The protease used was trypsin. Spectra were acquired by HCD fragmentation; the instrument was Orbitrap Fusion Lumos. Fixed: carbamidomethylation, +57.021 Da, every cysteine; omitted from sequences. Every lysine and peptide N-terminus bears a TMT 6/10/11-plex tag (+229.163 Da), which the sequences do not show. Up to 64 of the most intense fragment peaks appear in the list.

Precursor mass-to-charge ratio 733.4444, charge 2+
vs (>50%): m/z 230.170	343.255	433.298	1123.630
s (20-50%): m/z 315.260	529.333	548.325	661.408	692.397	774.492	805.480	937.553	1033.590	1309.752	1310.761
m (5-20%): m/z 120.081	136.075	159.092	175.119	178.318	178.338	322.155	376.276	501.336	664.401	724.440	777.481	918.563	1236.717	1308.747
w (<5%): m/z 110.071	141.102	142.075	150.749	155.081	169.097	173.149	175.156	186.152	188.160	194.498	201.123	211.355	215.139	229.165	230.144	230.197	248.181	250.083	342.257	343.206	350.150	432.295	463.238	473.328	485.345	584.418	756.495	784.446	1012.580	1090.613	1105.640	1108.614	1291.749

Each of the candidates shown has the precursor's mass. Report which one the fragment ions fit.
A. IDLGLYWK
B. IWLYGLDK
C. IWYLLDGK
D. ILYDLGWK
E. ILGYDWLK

Pick C, IWYLLDGK. b and y ions with a match: 4 for A, 8 for B, 14 for C, 4 for D and 4 for E.

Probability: 99%
Fragment matches:
  376.276 y1
  433.298 y2
  548.325 y3
  661.408 y4
  774.492 y5
  937.553 y6
  1123.630 y7
  343.255 b1
  529.333 b2
  692.397 b3
  805.480 b4
  918.563 b5
  1033.590 b6
  1090.613 b7
  315.260 a1
  501.336 a2
  664.401 a3
  777.481 a4
  724.440 prec-H2O^2
  322.155 internal WY-CO
  350.150 internal WY
  136.075 imm(Y)
  159.092 imm(W)
  230.170 intact tag